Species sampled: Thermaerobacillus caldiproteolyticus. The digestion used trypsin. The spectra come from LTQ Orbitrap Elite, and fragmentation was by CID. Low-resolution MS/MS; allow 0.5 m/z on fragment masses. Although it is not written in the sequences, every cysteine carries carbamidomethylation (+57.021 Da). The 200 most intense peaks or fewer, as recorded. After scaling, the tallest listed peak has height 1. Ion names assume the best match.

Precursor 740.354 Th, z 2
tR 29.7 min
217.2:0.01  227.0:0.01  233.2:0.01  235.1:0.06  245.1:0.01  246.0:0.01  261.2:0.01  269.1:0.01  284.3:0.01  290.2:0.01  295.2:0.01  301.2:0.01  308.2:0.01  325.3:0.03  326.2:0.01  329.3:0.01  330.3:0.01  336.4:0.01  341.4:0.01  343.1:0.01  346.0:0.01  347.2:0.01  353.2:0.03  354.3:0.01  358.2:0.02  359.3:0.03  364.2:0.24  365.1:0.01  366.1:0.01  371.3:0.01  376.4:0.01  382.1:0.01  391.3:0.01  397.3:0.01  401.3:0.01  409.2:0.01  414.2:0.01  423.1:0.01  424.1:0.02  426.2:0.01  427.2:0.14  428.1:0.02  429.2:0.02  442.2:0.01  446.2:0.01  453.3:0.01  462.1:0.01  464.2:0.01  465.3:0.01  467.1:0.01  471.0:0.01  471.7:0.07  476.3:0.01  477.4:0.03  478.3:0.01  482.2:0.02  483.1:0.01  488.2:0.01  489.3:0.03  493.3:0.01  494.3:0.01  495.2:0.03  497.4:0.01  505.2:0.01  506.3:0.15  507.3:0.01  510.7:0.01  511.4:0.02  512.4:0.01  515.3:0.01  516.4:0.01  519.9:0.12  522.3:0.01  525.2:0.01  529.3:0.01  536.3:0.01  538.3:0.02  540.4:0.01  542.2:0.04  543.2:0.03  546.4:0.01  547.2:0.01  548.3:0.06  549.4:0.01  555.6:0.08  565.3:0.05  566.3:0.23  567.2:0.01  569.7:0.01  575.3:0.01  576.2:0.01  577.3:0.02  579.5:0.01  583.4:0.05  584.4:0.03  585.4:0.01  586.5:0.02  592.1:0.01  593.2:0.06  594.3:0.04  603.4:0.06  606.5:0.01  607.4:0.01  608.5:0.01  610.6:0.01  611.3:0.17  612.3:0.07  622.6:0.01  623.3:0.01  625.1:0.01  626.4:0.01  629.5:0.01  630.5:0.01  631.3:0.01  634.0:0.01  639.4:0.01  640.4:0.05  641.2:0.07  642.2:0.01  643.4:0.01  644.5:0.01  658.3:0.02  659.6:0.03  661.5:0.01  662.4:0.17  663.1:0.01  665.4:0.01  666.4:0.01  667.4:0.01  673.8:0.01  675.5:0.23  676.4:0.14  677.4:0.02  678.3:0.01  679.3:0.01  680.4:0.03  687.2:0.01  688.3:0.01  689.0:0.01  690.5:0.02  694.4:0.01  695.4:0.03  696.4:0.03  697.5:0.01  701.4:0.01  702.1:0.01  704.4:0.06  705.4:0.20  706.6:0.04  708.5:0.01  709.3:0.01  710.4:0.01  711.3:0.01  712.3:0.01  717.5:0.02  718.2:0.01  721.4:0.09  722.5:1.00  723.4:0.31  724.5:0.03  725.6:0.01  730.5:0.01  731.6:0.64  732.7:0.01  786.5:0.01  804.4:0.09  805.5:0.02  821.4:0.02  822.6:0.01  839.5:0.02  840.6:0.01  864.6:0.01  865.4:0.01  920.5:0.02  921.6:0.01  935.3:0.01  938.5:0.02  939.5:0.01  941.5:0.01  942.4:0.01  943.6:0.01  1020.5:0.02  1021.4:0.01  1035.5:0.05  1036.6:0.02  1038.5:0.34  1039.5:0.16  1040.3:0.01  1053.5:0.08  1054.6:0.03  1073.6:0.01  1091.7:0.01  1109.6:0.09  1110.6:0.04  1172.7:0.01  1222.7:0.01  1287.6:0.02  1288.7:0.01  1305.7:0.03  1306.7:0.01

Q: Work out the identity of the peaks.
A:
427.2,y3 +HDR
542.2,y4 +D
641.2,y5 +V
804.4,y6 +Y
1038.5,y8 +PH
519.9,y8++
1109.6,y9 +A
640.4,y11++ +GI
839.5,b8
938.5,b9 +V
1053.5,b10 +D
1305.7,b12 +HD
1020.5,y8-H2O
353.2,b4-H2O
1035.5,b10-H2O
1287.6,b12-H2O
731.6,precursor-H2O++
354.3,b4-H2O isotope
428.1,y3 isotope
642.2,y5 isotope
805.5,y6 isotope
840.6,b8 isotope
939.5,b9 isotope
1021.4,y8-H2O isotope
1036.6,b10-H2O isotope
1039.5,y8 isotope
1054.6,b10 isotope
1110.6,y9 isotope
1288.7,b12-H2O isotope
1306.7,b12 isotope

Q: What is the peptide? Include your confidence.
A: EAGIAPHYVDHDR
ID confidence: high, 99%